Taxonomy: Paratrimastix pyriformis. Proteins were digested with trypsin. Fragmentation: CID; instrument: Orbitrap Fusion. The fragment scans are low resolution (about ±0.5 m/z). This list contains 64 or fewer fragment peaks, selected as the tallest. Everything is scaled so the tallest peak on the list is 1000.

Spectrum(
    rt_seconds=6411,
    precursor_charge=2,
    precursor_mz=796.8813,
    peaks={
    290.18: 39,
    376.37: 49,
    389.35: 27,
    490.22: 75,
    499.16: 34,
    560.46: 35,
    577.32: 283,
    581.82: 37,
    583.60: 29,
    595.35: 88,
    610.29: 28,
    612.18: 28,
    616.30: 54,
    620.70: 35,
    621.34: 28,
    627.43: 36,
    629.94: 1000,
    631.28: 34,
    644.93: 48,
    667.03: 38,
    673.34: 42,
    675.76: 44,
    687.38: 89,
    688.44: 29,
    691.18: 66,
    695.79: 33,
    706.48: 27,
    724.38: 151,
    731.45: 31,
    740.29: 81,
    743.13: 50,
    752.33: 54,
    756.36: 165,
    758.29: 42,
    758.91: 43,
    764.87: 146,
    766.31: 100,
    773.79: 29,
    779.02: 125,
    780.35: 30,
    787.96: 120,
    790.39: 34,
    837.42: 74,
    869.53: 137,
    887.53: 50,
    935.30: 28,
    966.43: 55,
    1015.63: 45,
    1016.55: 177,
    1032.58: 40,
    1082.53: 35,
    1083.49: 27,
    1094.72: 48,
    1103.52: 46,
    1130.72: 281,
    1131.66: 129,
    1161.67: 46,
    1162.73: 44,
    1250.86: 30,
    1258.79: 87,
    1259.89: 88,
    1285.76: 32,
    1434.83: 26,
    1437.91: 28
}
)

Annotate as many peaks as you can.
- 290.18: y_2+
- 389.35: y_3+
- 490.22: y_4+
- 499.16: b_4+
- 577.32: y_5+
- 610.29: b_5-NH3+
- 627.43: b_5+
- 706.48: y_6-H2O+
- 724.38: y_6+
- 740.29: y_12++
- 756.36: b_6+
- 787.96: p-H2O++
- 837.42: y_7+
- 869.53: b_7+
- 966.43: y_8+
- 1016.55: b_8+
- 1094.72: y_9+
- 1103.52: b_9+
- 1285.76: b_11-H2O+

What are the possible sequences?
(ac)-AEQQQELFSTVDR (99%)